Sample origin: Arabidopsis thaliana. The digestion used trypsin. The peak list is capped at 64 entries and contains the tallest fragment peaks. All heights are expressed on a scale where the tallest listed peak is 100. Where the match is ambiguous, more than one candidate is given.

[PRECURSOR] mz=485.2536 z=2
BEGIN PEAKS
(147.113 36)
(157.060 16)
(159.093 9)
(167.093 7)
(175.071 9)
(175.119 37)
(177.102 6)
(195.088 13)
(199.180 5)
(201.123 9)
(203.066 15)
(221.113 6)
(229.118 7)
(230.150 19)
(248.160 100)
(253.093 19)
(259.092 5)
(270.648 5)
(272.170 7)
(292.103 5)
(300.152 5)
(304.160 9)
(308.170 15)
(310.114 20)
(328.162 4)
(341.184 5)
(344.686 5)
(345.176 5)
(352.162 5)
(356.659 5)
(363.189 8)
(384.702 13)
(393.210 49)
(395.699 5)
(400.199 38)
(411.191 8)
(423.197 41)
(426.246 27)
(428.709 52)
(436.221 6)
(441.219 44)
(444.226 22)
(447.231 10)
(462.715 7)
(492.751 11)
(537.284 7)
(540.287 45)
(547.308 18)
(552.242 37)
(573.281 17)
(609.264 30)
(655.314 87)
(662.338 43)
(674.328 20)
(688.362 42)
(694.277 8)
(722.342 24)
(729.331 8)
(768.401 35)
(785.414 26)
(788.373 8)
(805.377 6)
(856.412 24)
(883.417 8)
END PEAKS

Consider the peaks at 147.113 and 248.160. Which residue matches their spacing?
The gap comes to 101.047. The residue that fits is threonine (T), residue mass 101.048.

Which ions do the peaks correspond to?
147.113: y1+
230.150: y2-H2O+
248.160: y2+
300.152: int(DLA)
304.160: b6++
308.170: b3+
310.114: int(GHD)
345.176: y3-H2O+
363.189: y3+
400.199: y7++
423.197: b4+
428.709: y8++
547.308: y5+
662.338: y6+
722.342: b7+
805.377: b8-H2O+
856.412: y8+

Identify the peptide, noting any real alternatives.
- IGHDLADTK - 99%
Likely interfering peptide: SDLDVHER, charge 2, m/z 485.73; its peaks: y1+ 175.119, b2+ 203.066, y3+ 441.219, y4+ 540.287, y5+ 655.314, y6+ 768.401